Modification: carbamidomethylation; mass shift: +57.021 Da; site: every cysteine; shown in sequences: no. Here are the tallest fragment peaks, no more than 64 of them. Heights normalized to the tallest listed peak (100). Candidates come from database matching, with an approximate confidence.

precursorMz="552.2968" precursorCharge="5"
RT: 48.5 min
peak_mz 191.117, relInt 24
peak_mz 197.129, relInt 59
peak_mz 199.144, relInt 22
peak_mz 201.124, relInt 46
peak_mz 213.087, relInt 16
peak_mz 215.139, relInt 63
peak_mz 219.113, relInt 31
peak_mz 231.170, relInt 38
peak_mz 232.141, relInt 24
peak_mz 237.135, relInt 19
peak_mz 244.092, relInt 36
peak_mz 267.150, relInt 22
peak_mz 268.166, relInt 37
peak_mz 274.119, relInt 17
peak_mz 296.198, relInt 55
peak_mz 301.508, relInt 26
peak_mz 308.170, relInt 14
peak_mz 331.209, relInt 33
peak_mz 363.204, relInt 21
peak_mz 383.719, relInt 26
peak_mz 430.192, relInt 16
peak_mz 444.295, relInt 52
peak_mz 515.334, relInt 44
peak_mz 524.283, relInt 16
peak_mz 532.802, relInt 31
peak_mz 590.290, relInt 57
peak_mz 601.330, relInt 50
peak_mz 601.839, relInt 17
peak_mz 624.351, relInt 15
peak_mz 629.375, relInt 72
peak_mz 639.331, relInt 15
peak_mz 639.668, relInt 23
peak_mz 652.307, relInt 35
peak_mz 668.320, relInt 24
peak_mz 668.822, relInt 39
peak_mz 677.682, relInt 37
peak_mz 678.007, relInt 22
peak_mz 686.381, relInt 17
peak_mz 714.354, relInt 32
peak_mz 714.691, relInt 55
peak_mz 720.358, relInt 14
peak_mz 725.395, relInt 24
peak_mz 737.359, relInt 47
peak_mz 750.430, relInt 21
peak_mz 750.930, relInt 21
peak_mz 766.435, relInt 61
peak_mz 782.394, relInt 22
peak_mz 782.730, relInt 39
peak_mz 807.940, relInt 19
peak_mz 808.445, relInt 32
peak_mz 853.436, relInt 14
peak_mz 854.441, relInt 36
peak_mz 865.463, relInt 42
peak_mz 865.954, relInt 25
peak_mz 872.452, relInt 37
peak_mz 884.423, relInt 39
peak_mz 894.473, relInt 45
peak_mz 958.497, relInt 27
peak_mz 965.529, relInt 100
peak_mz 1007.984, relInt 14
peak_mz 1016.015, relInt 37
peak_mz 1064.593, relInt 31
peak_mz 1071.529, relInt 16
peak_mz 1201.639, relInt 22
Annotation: y2 = 232.141, y3 = 331.209, y4 = 444.295, y5 = 515.334, y6 = 629.375, y7 = 766.435, y7++ = 383.719, y8 = 894.473, y9 = 965.529, y10 = 1064.593, y10++ = 532.802, y11 = 1201.639, y11++ = 601.330, y13++ = 686.381, y14++ = 750.430, y15++ = 807.940, y16++ = 865.463, y17++ = 958.497, y17+++ = 639.331, y18++ = 1016.015, y18+++ = 677.682, y19+++ = 720.358, y21+++ = 782.394, b2 = 215.139, y10-NH3++ = 524.283, y19-NH3++ = 1071.529, b2-H2O = 197.129, b3-H2O = 296.198, internal VV = 199.144, internal TV = 201.124, internal VH = 237.135, internal QD = 244.092, internal AVH = 308.170, internal SVQD = 430.192, y17+++ M+1 = 639.668, y14++ M+1 = 750.930, y21+++ M+1 = 782.730, y15++ M+1 = 808.445
Candidate: LTVVSVQDWDDKAVHVAQHNALVGR (confidence 99%)
PTMs: none
Chemical formula: C121H193N37O37
Precursor error: +4.3 ppm
Matched intensity: 63%
Cleavages seen: 19 of 24
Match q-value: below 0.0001
Taxon: Streptomyces peucetius
Measured neutral mass: 2756.448 Da
Order not fixed by the main ion series: L1-T2, S5-V6, A13-V14, G24-R25

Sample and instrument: Source species: Streptomyces peucetius subsp. caesius. The protein sample was treated with trypsin for digestion. Instrument: Q Exactive HF (fragmentation by HCD).